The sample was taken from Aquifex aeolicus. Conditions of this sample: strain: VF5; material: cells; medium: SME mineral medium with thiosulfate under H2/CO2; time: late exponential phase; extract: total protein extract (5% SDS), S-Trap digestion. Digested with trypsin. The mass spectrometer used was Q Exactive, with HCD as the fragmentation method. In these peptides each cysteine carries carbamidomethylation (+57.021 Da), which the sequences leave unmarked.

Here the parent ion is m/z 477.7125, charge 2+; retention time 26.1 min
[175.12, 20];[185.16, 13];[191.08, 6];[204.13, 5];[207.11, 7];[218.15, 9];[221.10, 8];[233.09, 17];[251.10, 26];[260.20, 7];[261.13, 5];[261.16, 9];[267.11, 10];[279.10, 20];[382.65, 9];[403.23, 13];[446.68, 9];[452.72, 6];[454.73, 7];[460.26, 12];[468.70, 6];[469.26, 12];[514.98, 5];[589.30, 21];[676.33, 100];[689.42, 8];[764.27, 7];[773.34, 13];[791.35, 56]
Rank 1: YDSGEVER
Confidence in the match: high
Modified residues: none; Chemical formula: C39H59N11O17; Monoisotopic mass: 953.4090 Da; Explained intensity: 60%; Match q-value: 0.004; Organism: Aquifex aeolicus; Peptide ends: one end was not made by the enzyme
Peak assignments: 175.12 -> y(1) | 251.10 -> a(2) | 279.10 -> b(2) | 403.23 -> y(3) | 589.30 -> y(5) | 676.33 -> y(6) | 773.34 -> y(7)-H2O | 791.35 -> y(7)